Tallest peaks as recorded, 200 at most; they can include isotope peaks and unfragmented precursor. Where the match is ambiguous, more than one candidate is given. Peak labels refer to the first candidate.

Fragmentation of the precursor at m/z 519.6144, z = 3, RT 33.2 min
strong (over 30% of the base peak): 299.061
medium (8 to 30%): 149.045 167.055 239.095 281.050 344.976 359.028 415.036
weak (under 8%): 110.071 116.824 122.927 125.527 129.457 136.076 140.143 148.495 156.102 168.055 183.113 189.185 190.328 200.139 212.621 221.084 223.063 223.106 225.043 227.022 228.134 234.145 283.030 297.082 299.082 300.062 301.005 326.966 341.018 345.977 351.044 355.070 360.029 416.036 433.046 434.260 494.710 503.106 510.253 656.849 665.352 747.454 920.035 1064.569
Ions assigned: y_2 +SK at 234.145; y_4 +SL at 434.260; y_6 +LK[+72.0211] at 747.454; y_9 +TTD at 1064.569; y_12++ +AGH at 665.352; b_2 +NL at 228.134; y_12-NH3++ at 656.849; a_2 at 200.139; imm. H at 110.071
Leading candidate: NLAGHTTDLK[+72.0211]SLSK (confidence 35%)

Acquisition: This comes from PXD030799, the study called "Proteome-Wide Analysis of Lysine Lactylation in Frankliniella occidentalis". The sample originates from Frankliniella sp. BIOUG14947-G11. Proteolysis was carried out with trypsin. Measured on Q Exactive HF (HCD).